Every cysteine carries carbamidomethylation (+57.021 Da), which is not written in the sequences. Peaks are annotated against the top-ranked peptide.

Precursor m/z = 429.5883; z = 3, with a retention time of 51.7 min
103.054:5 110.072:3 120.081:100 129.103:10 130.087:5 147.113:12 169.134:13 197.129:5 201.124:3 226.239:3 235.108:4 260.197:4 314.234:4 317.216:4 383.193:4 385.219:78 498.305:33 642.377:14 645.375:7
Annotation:
  120.081 immonium F
  129.103 y1-18
  130.087 y1-17
  147.113 y1
  169.134 PV-28 internal
  197.129 PV internal
  260.197 y2
  317.216 y3
  383.193 PVEG internal
  385.219 b3
  498.305 b4
  642.377 y6
  645.375 b5
Proposed sequence: RLDIFPVEGLK (prob. 0.99)
Modified residues: none
Formula: C60H99N15O16
Matched intensity: 93%
Backbone bonds with an ion: 6 of 10
Protein match: Lipoprotein (TPE_2226, S5ZWE1)
Protein positions: 68-78
Neutral mass: 1285.743 Da
Residues whose order the peaks leave open: R1-D3, P6-E8

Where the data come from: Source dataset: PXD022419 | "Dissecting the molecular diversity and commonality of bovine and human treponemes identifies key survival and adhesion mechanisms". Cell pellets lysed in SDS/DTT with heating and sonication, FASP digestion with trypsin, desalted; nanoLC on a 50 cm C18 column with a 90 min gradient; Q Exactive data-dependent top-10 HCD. Sample details: organism: Treponema pedis; material: cell pellet. The proteins underwent trypsin digestion. Acquisition instrument: Q Exactive.